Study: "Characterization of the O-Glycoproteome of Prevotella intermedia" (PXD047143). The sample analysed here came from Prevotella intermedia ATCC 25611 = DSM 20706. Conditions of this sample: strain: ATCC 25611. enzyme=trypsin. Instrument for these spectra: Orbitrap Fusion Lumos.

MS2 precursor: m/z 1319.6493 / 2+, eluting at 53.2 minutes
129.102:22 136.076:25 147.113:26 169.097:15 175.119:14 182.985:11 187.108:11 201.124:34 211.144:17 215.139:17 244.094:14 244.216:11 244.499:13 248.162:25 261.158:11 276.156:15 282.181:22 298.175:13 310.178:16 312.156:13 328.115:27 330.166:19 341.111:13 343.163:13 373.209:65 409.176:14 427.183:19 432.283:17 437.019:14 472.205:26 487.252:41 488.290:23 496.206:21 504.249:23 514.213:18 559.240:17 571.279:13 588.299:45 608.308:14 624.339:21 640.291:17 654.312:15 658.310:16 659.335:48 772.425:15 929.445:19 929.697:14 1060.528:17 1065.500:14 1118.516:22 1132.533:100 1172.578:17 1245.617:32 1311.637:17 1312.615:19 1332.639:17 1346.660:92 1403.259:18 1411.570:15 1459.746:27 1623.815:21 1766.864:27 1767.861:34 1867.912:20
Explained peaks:
129.102 → y1-H2O
136.076 → Imm-Y
147.113 → y1
169.097 → b2-H2O
187.108 → b2
201.124 → internal-SL
215.139 → internal-LT
244.094 → internal-EN
276.156 → y2
282.181 → b3-H2O
312.156 → internal-SLE-H2O
330.166 → internal-SLE
343.163 → internal-NDL
373.209 → y3
472.205 → internal-LEND
487.252 → y4
571.279 → y5-NH3
588.299 → y5
640.291 → b6-H2O
658.310 → b6
659.335 → y6
772.425 → y7
1132.533 → y10
1245.617 → y11
1346.660 → y12
1459.746 → y13
1766.864 → y16
1767.861 → y16 13C
1867.912 → y17
Candidate peptides:
#1 VSLENDLTGSYITIGC[+57.0215]E[+14.0157]LATNPEK, probable
Mods: carbamidomethylation on C16 and methylation on E17
Calculated monoisotopic mass: 2637.2844 Da
Mass error: -0.1 ppm
Intensity explained: 59%
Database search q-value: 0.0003
Precursor neutral mass: 2637.284 Da
Order not shown by the fragments: V1-S2, L3-D6, G9-Y11, G15-E17